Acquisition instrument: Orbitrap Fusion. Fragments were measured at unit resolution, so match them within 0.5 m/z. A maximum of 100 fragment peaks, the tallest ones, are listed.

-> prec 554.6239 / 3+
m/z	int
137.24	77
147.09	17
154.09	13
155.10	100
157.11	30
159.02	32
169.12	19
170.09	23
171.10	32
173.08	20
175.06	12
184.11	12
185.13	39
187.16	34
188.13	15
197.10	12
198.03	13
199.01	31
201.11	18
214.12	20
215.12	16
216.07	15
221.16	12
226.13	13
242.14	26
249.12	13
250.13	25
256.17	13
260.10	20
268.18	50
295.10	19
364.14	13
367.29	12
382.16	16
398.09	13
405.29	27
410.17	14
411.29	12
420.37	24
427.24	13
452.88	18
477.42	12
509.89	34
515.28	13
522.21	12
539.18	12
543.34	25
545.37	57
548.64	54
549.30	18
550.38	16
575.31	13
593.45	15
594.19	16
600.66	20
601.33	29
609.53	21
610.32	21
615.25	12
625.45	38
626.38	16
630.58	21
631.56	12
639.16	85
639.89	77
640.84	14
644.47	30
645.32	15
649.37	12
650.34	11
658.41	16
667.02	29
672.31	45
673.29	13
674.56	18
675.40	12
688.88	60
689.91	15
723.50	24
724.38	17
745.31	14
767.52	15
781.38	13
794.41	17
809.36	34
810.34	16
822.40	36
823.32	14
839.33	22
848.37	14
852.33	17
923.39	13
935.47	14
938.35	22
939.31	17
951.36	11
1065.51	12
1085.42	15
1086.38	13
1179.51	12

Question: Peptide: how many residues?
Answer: Residues: 14.

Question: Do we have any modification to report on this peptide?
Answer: Yes. What should be reported: a heavy SILAC label on R9 and a heavy SILAC label on K14.

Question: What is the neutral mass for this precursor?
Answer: Mass (neutral) 1660.850 Da, computed as (m/z − 1.00728) × 3.

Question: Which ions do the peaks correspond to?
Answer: {"137.24": "y1-H2O", "155.10": "y1", "268.18": "y2", "367.29": "y3", "427.24": "b4-NH3 or b8-H2O++", "452.88": "y7++", "509.89": "y8++", "545.37": "y9++", "548.64": "precursor-H2O+++", "625.45": "y5", "626.38": "y5 isotope", "667.02": "y11++", "688.88": "b12-H2O++", "767.52": "y13++"}

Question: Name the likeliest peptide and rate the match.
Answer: QSNNEANLR(+10)EEVLK(+8)
Reliability: very high

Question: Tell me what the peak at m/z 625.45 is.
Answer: Peak at m/z 625.45, assigned y5: the last 5 residues (EEVLK), charge 1+.

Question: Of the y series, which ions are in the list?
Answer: y1, y2, y3, y5, y7, y8, y9, y11 and y13.

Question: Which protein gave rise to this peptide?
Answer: Programmed cell death 6-interacting protein (PDCD6IP, Q8WUM4), residues 641 to 654.